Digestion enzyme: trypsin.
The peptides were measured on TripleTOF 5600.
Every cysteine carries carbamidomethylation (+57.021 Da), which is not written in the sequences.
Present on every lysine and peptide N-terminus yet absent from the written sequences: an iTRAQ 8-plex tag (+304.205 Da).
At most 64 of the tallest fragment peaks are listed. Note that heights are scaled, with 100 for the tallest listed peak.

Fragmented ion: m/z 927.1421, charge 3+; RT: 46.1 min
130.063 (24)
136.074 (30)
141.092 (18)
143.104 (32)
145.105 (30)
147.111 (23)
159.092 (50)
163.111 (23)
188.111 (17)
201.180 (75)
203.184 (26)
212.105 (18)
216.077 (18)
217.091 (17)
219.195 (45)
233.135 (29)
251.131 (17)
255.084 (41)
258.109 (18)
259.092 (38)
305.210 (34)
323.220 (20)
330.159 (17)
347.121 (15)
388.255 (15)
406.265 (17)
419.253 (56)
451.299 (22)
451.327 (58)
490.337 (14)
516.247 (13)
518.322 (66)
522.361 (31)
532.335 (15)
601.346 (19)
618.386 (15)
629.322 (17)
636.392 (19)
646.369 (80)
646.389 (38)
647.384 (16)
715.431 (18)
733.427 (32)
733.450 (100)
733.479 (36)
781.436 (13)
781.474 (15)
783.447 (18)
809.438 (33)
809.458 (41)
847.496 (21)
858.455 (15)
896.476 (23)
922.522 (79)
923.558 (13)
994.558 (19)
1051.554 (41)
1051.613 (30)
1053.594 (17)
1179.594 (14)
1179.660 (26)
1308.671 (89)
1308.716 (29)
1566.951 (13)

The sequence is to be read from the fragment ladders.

The 3+ precursor at m/z 927.1421 corresponds to a neutral mass of 2778.404 Da.

From a start of water plus a proton (19.018), the y ions read from the C-terminal end:
y1 451.327: +432.309 = K(+304.21)
y2 522.361: +71.034 = A
y3 636.392: +114.031 = N
y4 733.450: +97.058 = P
y5 847.496: +114.046 = N
y6 994.558: +147.062 = F
Intact peptide (MH+) less the final y ion: 1784.85 = a gap (residues unknown)

Start at 1.007 (a proton) and follow the b series from the N-terminus:
b1 419.253: +418.246 = N with the terminal +304.21
b2 518.322: +99.069 = V
b3 646.389: +128.067 = Q
b4 809.438: +163.049 = Y
b5 922.522: +113.084 = L/I
b6 1051.554: +129.032 = E
b8 1308.671: +257.117 = a gap, perhaps A + W, or E + Q

b 1308.671 plus y 994.558 differs from the neutral mass plus two protons by 477.19 = a gap (residues unknown)

What the steps support is NVQYLE[257.117][477.19]FNPNAK; they leave the rest open. Leu and Ile weigh the same, so both are written L.

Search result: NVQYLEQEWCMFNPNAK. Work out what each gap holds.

257.117 = QE (calculated 257.101)
477.19 = WC[+57.0215]M (calculated 477.150)
Total: 2778.372 Da calculated, 2778.404 Da from the precursor.

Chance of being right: 99%
Marked peaks: 136.074 immonium Y | 159.092 immonium W | 305.210 tag ion | 419.253 b1 | 451.327 y1 | 490.337 a2 | 518.322 b2 | 522.361 y2 | 618.386 a3 | 636.392 y3 | 646.389 b3 | 733.450 y4 | 809.438 b4 | 847.496 y5 | 922.522 b5 | 994.558 y6 | 1051.554 b6 | 1308.671 b8